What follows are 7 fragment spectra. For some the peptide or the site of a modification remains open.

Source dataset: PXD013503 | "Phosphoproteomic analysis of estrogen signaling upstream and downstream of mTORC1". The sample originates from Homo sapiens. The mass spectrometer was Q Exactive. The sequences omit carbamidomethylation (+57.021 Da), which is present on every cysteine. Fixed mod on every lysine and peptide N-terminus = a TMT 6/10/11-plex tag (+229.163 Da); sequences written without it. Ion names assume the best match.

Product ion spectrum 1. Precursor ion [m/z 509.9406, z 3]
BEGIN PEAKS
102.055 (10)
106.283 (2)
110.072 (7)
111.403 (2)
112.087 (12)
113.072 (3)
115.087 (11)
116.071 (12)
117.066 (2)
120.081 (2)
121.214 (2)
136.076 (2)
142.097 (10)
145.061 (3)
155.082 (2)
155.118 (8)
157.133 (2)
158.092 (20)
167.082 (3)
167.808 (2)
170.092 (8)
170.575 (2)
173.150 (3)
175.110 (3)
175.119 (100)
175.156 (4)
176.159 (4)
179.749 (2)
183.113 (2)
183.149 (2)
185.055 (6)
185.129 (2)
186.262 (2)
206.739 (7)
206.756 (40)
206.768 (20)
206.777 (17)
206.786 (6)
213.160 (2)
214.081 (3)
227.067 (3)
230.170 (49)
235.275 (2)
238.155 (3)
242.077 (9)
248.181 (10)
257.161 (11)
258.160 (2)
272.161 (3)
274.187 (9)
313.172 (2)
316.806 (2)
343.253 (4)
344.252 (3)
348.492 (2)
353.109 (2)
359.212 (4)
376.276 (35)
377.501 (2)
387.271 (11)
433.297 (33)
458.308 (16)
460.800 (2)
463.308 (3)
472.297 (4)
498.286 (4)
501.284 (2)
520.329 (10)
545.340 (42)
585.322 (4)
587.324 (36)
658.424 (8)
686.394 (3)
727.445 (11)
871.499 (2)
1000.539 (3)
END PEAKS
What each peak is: imm(E) 102.055, imm(R-NH3) 112.087, y1-NH3+ 158.092, y1+ 175.119, tag ion 230.170, y2-NH3+ 257.161, b2++ 258.160, internal LSA 272.161, y2+ 274.187, b1+ 359.212, y3+ 387.271, y4+ 458.308, b2-NH3+ 498.286, y5+ 545.340, y6+ 658.424, y7-H3PO4+ 727.445
Shortlist:
  ERSTS[Phospho]LSALVR, probability 80%
  ERS[Phospho]TSLSALVR, probability 10%
  ERST[Phospho]SLSALVR, probability 10%
The peaks do not settle the modification site.
Protein: DENN domain-containing protein 4C (DENND4C, Q5VZ89)
Observed mass: 1526.800 Da

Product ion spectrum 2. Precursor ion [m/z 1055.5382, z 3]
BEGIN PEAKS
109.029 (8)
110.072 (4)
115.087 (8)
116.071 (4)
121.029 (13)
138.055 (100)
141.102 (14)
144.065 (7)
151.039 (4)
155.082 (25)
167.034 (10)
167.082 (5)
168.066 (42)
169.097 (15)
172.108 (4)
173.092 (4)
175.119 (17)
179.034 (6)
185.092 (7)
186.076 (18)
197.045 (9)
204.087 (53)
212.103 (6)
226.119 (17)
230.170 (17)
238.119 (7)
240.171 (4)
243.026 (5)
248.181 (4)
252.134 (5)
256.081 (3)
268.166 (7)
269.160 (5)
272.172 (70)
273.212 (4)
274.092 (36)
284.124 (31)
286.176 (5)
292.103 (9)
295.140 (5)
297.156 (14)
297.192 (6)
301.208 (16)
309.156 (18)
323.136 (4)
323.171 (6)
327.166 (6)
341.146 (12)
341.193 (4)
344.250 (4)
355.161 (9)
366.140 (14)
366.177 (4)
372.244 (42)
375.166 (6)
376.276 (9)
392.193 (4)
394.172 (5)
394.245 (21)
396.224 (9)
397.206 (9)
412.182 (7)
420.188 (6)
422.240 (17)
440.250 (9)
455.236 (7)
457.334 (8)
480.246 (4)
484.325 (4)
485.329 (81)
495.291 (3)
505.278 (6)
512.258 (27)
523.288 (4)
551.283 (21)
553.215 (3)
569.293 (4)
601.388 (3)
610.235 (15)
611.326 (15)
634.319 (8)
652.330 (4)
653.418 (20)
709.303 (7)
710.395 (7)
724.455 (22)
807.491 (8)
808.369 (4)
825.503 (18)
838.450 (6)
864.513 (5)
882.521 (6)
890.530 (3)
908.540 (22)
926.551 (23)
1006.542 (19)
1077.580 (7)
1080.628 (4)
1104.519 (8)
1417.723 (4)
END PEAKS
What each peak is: y1+ 175.119, internal GPG 212.103, internal AGP 226.119, tag ion 230.170, internal PGP 252.134, internal PGL 268.166, y2+ 272.172, a1+ 273.212, internal PAD 284.124, internal AGPA 297.156, b1+ 301.208, internal PGPG 309.156, internal TAGP 327.166, internal GPAD 341.146, y3-H3PO4+ 341.193, a2+ 344.250, internal PADA 355.161, b2+ 372.244, internal PAGAV 396.224, internal PGLE 397.206, internal PGPGL 422.240, y5-H3PO4+ 455.236, a3+ 457.334, b3+ 485.329, internal PAGAVV 495.291, y6-H3PO4+ 512.258, internal PGPGLE 551.283, y5+ 553.215, internal PGLETA 569.293, y6+ 610.235, y7-H3PO4+ 611.326, b5+ 653.418, y7+ 709.303, y8-H3PO4+ 710.395, b6+ 724.455, b7-H2O+ 807.491, y8+ 808.369, b7+ 825.503, y10-H3PO4+ 838.450, b8-H2O+ 908.540, b8+ 926.551, y12-H3PO4+ 1006.542, y13-H3PO4+ 1077.580, b10+ 1080.628, y12+ 1104.519, y17-H3PO4+ 1417.723
Shortlist:
  AALPAATTPGPGLETAGPADAPAGAVVGGGS[Phospho]PR via the M+1 peak, probability 99%
Calculated mass: 3162.5913 Da
Protein: D site-binding protein (DBP, Q10586)
Observed mass: 3163.593 Da (M+1 peak)

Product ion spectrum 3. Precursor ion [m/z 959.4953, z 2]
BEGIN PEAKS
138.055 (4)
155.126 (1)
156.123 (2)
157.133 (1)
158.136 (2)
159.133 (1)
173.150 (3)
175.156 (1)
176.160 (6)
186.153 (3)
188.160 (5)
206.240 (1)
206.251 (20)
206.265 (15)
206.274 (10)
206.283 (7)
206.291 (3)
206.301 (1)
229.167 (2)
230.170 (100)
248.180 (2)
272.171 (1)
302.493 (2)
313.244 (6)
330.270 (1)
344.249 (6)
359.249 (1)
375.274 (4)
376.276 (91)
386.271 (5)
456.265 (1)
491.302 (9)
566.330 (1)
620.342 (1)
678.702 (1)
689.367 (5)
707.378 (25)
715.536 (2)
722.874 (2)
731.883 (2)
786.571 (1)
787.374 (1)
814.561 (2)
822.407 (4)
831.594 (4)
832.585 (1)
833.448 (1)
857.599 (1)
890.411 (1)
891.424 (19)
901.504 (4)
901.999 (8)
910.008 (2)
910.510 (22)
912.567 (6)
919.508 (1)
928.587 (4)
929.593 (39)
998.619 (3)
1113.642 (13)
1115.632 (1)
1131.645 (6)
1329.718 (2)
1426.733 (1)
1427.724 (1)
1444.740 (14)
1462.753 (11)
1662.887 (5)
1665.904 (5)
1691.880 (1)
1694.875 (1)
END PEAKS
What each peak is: tag ion 230.170, y1-NH3+ 359.249, y1+ 376.276, b1+ 386.271, y2+ 491.302, y3+ 620.342, y4-H2O+ 689.367, y4+ 707.378, a2+ 715.536, b9-H3PO4++ 722.874, a3+ 786.571, b3+ 814.561, y5+ 822.407, y6-H3PO4+ 891.424, parent-H3PO4++ 910.510, b4-NH3+ 912.567, b4+ 929.593, b5-H3PO4+ 998.619, b6-H3PO4+ 1113.642, b8-H3PO4+ 1329.718, b9-H3PO4+ 1444.740
Shortlist:
  RKADS[Phospho]DSEDK, probability 55%
  RKADSDS[Phospho]EDK, probability 40%
The peaks do not settle the modification site.
Protein: Chromobox protein homolog 1 (CBX1, P83916)
Observed mass: 1916.976 Da

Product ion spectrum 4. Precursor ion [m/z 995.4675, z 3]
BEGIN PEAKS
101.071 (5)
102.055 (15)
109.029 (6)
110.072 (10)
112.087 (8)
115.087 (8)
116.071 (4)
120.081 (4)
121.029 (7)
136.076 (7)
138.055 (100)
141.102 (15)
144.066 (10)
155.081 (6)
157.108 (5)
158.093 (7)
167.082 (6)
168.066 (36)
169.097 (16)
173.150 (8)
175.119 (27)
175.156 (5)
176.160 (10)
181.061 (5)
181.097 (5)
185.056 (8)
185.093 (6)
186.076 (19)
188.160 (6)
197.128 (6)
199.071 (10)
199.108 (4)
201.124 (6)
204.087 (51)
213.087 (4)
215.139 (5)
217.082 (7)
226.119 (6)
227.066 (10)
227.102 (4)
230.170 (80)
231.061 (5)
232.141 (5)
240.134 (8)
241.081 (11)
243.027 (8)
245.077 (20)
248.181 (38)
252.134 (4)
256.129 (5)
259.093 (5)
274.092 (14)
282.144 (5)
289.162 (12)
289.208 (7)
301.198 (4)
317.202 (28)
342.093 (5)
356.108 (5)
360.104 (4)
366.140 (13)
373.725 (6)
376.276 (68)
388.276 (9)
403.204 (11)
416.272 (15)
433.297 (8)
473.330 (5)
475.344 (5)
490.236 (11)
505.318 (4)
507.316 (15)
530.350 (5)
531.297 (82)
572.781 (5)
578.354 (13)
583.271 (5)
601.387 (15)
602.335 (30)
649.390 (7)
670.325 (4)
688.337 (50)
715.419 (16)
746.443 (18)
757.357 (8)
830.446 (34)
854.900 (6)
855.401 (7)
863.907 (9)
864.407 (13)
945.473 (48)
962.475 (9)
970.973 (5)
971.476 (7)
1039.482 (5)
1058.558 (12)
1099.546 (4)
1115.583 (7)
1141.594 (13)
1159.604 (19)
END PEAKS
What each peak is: no ion series assigned
Shortlist: no confident match
Observed mass: 2983.381 Da

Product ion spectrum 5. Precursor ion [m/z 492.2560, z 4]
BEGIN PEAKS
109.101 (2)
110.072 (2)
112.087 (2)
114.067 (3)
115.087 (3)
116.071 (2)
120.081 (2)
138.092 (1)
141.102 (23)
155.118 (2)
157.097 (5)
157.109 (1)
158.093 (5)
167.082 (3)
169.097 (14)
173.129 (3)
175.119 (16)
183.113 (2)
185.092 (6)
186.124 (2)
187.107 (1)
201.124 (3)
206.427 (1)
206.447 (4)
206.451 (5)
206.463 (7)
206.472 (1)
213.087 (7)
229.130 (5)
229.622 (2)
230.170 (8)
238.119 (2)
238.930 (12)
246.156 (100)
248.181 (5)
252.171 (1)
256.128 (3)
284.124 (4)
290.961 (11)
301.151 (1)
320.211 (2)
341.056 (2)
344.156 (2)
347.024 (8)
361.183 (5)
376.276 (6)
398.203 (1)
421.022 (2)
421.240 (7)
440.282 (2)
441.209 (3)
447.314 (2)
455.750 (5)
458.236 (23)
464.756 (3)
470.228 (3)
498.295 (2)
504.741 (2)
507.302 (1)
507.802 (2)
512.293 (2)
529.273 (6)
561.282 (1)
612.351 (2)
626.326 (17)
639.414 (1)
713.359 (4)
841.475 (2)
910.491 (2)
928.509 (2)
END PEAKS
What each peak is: no ion series assigned
Shortlist: unassigned
Observed mass: 1964.995 Da

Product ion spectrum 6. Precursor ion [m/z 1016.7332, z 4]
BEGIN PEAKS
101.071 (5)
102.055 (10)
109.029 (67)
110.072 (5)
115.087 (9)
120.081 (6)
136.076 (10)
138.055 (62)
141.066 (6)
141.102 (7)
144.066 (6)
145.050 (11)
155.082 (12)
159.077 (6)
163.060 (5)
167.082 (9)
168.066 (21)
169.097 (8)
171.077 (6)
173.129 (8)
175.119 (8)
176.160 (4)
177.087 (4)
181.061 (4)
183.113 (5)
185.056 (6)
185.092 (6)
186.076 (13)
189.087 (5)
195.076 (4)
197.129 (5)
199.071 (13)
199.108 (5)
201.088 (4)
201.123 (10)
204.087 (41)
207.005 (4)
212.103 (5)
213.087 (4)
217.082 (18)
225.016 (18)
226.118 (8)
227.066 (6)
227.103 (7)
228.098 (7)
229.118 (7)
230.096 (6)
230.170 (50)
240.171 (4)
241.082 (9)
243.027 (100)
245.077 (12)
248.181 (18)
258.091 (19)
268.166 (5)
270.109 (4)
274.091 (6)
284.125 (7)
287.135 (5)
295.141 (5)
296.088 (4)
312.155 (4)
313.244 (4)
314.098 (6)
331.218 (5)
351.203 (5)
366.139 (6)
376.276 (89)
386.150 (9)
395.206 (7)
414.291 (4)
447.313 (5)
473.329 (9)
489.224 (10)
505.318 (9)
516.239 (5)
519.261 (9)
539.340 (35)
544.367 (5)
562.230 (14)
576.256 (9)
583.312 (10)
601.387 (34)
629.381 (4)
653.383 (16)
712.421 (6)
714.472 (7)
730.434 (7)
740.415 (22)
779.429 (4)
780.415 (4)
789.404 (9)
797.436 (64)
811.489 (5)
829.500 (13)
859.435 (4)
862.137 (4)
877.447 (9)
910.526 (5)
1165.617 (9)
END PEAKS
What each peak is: no ion series assigned
Shortlist: no peptide assigned
Observed mass: 4062.904 Da

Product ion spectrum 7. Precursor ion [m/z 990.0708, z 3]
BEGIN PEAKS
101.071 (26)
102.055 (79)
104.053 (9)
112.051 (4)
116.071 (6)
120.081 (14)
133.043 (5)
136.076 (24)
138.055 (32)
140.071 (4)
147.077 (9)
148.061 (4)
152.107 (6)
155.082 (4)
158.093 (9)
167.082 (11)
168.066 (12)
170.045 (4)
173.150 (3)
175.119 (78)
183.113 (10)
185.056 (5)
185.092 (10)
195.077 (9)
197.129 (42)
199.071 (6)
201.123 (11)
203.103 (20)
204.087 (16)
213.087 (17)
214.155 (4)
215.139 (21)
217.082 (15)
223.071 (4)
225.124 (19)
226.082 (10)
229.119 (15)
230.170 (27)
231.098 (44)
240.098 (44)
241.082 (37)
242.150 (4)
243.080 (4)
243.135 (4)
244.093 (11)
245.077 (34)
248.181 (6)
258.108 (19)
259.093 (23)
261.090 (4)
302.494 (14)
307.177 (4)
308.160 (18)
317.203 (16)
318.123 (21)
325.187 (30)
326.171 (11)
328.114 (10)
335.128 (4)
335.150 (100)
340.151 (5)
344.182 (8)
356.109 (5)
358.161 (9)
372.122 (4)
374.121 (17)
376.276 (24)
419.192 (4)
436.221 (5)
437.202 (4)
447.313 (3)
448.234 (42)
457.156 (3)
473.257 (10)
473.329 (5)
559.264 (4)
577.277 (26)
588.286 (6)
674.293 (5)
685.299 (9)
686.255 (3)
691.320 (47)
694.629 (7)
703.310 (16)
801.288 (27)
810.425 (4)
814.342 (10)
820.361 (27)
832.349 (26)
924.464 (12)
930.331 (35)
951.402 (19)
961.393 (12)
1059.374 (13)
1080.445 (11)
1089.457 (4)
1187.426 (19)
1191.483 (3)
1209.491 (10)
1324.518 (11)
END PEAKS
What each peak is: no ion series assigned
Shortlist: unidentified
Observed mass: 2967.191 Da